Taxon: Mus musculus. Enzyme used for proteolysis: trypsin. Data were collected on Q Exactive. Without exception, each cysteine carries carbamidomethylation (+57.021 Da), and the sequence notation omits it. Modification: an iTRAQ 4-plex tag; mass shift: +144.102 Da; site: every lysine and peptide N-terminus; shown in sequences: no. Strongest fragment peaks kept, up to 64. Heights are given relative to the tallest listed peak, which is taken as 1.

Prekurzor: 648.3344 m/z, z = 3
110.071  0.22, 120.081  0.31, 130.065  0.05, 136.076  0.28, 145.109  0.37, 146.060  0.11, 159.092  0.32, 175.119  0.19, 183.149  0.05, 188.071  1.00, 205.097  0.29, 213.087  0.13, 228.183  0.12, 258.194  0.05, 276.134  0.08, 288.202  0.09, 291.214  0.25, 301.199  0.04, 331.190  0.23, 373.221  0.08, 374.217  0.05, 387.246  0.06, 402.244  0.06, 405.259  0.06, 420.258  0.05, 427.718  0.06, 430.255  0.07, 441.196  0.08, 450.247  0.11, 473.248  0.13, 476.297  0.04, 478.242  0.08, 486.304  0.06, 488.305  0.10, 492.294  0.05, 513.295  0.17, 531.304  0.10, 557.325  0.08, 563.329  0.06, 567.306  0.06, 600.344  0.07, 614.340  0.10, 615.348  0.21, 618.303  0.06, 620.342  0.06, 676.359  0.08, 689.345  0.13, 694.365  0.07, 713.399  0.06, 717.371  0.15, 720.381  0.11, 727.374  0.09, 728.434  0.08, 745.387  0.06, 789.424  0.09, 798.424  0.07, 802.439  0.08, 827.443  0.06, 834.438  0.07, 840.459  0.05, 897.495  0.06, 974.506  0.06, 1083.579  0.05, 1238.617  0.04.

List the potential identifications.
WVTYFNKPDIDAW (0.99)

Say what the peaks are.
immonium F (120.081); immonium Y (136.076); whole tag (145.109); immonium W (159.092); y1 (205.097); y2 (276.134); b1 (331.190); b2 (430.255); internal PDID (441.196); b3-H2O (513.295); b3 (531.304); b7++ (614.340); b4-H2O (676.359); b4 (694.365); b9++ (720.381); b11++ (834.438)

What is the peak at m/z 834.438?
The peak at m/z 834.438 is b11++: the first 11 residues (WVTYFNKPDID), charge 2+.

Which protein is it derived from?
Cytochrome c oxidase subunit 5A, mitochondrial (Cox5a, P12787), residues 52 to 64.

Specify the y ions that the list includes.
y1 and y2.

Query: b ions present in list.
b1, b2, b3, b4, b7, b9 and b11.